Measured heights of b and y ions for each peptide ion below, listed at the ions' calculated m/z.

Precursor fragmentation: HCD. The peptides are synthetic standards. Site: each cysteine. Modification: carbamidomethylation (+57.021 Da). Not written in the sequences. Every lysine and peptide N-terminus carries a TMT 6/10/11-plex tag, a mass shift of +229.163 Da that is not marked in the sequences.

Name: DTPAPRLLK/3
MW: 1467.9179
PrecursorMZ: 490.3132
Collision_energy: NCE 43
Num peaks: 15
345.197 67 b1
376.276 61 y1
428.303 10 y5++
434.248 21 b6++
446.245 100 b2
463.821 3 y6++
489.360 49 y2
490.790 3 b7++
512.347 21 y7++
543.298 5 b3
547.332 5 b8++
562.871 53 y8++
602.444 38 y3
614.335 57 b4
711.387 2 b5

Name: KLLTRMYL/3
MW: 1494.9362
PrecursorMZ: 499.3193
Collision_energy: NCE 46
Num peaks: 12
132.102 15 y1
294.218 54 b1++
295.165 17 y2
350.760 100 b2++
407.302 87 b3++
457.826 51 b4++
582.307 9 y4
587.428 15 b1
683.354 15 y5
700.512 7 b2
796.439 24 y6
909.523 12 y7

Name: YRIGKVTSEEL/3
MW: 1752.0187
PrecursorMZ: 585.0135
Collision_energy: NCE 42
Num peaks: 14
132.102 100 y1
261.145 7 y2
275.171 48 b2++
393.234 21 b1
538.853 21 b5++
549.335 17 b2
588.387 14 b6++
638.911 17 b7++
680.904 7 y10++
682.427 24 b8++
746.948 45 b9++
811.469 10 b10++
1091.615 7 y8
1204.699 7 y9

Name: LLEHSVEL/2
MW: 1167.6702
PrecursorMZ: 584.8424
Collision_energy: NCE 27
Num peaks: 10
261.145 2 y2
360.213 1 y3
361.724 5 b4++
405.240 17 b5++
454.774 13 b6++
519.295 45 b7++
585.381 100 b3
722.440 4 b4
809.472 2 b5
908.540 2 b6

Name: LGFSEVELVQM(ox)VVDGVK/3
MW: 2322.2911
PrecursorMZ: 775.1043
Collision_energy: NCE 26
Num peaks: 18
376.276 100 y1
475.344 17 y2
532.366 56 y3
560.815 14 y8++
610.350 3 y9++
647.393 63 y4
746.461 64 y5
763.419 8 b5
845.529 19 y6
862.487 12 b6
962.519 14 y15++
991.530 42 b7
992.565 25 y7
1104.614 41 b8
1120.623 19 y8
1203.682 59 b9
1331.741 15 b10
1478.776 5 b11

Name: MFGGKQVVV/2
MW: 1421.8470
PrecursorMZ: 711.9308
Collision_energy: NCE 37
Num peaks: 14
217.155 2 y2
361.211 48 b1
490.294 18 b5++
508.279 20 b2
554.323 100 b6++
565.301 6 b3
603.857 89 b7++
622.322 5 b4
653.391 55 b8++
801.540 4 y5
858.561 3 y6
915.582 15 y7
979.580 2 b5
1062.651 18 y8

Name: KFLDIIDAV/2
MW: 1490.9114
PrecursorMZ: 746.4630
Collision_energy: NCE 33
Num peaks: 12
189.123 3 y2
481.807 64 b4++
538.349 35 b5++
587.428 2 b1
594.891 27 b6++
652.405 100 b7++
687.924 29 b8++
734.497 1 b2
962.608 5 b4
1075.692 5 b5
1188.776 2 b6
1303.803 1 b7